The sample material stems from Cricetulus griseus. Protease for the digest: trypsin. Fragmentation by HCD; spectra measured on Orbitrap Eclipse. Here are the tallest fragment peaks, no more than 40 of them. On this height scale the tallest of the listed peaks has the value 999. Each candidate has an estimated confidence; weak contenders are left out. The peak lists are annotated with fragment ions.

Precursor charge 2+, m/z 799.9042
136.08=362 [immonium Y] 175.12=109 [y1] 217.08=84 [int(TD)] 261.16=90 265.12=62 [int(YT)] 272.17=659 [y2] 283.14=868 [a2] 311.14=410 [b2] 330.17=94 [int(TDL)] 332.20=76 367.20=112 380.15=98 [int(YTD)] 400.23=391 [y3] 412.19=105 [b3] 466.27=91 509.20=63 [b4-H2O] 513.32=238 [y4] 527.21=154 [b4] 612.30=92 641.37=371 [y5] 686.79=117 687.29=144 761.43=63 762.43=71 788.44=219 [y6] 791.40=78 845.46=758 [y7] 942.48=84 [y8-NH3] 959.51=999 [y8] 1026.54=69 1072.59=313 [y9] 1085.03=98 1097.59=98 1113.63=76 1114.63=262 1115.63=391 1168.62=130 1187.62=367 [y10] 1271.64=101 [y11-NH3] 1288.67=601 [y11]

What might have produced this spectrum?
1. FYTDLNGFQIQPR (confidence 99%)

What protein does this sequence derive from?
Alpha-mannosidase (Man2a1, A0A8C2LPL6), residues 892 to 904 (other genes whose proteins hold it: 1).

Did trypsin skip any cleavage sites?
Count: 0.

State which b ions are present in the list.
b2, b3 and b4.